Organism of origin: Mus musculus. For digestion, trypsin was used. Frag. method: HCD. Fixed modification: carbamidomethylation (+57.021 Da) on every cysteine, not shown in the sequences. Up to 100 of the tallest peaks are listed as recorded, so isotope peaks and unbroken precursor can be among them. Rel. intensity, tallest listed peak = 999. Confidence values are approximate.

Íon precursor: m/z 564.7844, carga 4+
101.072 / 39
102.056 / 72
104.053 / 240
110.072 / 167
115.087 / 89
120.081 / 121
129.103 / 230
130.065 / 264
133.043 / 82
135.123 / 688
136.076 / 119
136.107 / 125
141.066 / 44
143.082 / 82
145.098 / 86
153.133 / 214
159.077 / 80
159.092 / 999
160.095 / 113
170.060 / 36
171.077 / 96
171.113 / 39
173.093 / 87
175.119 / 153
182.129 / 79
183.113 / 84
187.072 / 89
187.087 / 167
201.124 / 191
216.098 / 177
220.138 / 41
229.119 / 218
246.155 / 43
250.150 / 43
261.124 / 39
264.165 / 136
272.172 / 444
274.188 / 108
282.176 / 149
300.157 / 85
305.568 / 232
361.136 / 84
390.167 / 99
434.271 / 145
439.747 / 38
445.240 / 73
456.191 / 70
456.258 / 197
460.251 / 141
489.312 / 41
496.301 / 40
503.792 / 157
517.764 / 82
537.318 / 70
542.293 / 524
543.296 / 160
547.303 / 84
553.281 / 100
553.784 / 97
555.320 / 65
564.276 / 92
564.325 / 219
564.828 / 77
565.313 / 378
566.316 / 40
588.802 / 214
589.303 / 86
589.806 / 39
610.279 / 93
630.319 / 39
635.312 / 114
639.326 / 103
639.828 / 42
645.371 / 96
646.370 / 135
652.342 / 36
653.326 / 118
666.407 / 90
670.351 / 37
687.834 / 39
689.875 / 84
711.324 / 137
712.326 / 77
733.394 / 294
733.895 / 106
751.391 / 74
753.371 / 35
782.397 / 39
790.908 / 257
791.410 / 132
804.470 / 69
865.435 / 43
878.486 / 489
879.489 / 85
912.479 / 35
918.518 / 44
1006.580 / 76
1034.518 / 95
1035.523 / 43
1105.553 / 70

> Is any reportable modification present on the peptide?
Yep: a heavy SILAC label on K1, a heavy SILAC label on K14 and a heavy SILAC label on K19.

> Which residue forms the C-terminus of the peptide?
It is lysine (K).

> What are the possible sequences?
1) K[+6.0201]LGEMWNNTAADDK[+6.0201]QPYEK[+6.0201] (prob. 0.99)

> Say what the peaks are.
y1	153.13
y2	282.18
y3	445.24
y4	542.29
y5	670.35
y6	804.47
y7++	460.25
y8	1034.52
y8++	517.76
y9	1105.55
y9++	553.28
y10++	588.80
y11++	639.33
y13++	753.37
b4	434.27
b6	751.39
b7	865.44
y1-H2O	135.12
y1-NH3	136.11
y2-H2O	264.17
y5-H2O	652.34
y5-NH3	653.33
y11-H2O++	630.32
y12-NH3++	687.83
b5-H2O	547.30
int(LGE)	300.16
int(PYE)	390.17
immonium Q	101.07
immonium E	102.06
immonium M	104.05
immonium Y	136.08
immonium W	159.09
immonium W iso1	160.10
y4 iso1	543.30
y9++ iso1	553.78
y10++ iso1	589.30
y10++ iso2	589.81
y11++ iso1	639.83
y8 iso1	1035.52

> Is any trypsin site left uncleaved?
The peptide contains none.

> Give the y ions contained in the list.
y1, y2, y3, y4, y5, y6, y7, y8, y9, y10, y11 and y13.

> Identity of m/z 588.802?
For m/z 588.802, the assignment is y10++: the last 10 residues (AADDKQPYEK), charge 2+.

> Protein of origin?
High mobility group protein B1 (Hmgb1, P63158), residues 128 to 146.